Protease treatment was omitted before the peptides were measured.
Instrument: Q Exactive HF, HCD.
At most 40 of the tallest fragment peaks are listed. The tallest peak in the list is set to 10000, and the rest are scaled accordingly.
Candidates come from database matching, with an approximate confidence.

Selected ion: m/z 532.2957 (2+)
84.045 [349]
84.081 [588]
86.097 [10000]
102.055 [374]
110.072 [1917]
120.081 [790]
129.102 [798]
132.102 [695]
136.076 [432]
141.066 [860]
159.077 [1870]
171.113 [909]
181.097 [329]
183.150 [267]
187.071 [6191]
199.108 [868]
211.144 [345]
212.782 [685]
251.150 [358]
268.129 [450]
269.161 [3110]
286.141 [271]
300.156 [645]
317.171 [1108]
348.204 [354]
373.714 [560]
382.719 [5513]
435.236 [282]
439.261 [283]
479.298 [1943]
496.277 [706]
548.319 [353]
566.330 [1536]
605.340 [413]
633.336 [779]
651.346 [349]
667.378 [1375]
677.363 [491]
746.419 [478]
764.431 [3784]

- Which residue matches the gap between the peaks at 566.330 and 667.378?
  The observed gap, 101.048, agrees with the residue mass of threonine (T), 101.048.

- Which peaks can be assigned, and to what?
  86.097 L/I immonium, 187.071 b2, 382.719 y7^2, 764.431 y7, 269.161 y2, 479.298 y4, 110.072 H immonium, 159.077 a2, 566.330 y5, 667.378 y6, 171.113 internal PT-CO, 199.108 internal PT, 633.336 internal PTSPLH, 496.277 internal PTSPL, 132.102 y1, 300.156 b3, 373.714 y7-H2O^2, 746.419 y7-H2O, 268.129 internal PTS-H2O, 102.055 E immonium, 251.150 y2-H2O, 348.204 internal PLH, 548.319 y5-H2O, 84.045 E-H2O immonium, 211.144 internal LP, 181.097 internal PT-H2O, 439.261 y8^2, 435.236 internal SPLH, 286.141 internal PTS, 183.150 internal LP-CO

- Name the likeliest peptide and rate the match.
  * GELPTSPLHL - high, 99%